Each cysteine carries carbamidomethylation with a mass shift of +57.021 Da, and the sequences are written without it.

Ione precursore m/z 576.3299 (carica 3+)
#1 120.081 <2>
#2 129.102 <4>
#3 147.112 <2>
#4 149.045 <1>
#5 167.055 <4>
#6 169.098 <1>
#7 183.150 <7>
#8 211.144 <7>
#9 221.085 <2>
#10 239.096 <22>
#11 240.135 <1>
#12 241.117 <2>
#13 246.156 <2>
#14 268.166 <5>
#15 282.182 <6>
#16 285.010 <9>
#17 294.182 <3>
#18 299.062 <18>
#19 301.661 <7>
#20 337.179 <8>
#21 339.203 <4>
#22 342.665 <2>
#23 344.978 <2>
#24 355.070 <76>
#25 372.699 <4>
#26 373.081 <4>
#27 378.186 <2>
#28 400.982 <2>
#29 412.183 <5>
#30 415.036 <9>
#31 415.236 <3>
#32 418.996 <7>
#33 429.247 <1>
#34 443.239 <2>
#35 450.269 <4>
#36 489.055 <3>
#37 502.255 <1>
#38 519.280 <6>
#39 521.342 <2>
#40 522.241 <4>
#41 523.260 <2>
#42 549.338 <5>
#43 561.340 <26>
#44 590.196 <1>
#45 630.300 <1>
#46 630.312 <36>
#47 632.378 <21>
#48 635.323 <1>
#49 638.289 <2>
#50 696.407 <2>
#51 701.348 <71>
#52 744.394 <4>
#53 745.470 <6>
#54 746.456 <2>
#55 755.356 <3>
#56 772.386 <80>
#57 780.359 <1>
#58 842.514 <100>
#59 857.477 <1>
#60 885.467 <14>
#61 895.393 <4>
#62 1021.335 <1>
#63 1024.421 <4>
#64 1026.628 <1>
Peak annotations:
- immonium F, 120.081
- y1-H2O, 129.102
- y1, 147.112
- internal AP, 169.098
- internal IP-CO, 183.150
- internal IP, 211.144
- internal APA, 240.135
- internal PAV, 268.166
- internal AIP, 282.182
- y2, 294.182
- internal APAV, 339.203
- b6-NH3(2+), 342.665
- b7-NH3(2+), 378.186
- internal PAVF, 415.236
- b8(2+), 443.239
- internal PLAPA, 450.269
- b4, 502.255
- y11(2+), 549.338
- y5, 561.340
- b5, 630.312
- y6, 632.378
- b6, 701.348
- a7, 744.394
- y7, 745.470
- b7-NH3, 755.356
- b7, 772.386
- y8, 842.514
- a8, 857.477
- b8, 885.467
- y10, 1026.628
Best hit: HLHNQAAIPLAPAVFK - 99%
Modified residues: none
Chemical formula: C81H127N23O19
Calculated mass: 1725.9679 Da
Error: +0.0 ppm
Explained intensity: 66%
Cleavages seen: 10 of 15
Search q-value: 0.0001
Taxon: Spodoptera frugiperda
Precursor neutral mass: 1725.968 Da

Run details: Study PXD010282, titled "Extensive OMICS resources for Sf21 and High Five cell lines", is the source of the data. The study covers Spodoptera frugiperda and Trichoplusia ni. The sample: strain: High Five; material: cells; extract: tryptic peptides, high pH reversed-phase prefractionated; method: MaxQuant Andromeda peak list, HCD FTMS. Enzymatic digestion was performed using trypsin. Fragment peaks have been charge-reduced to 1+ wherever their charge could be determined.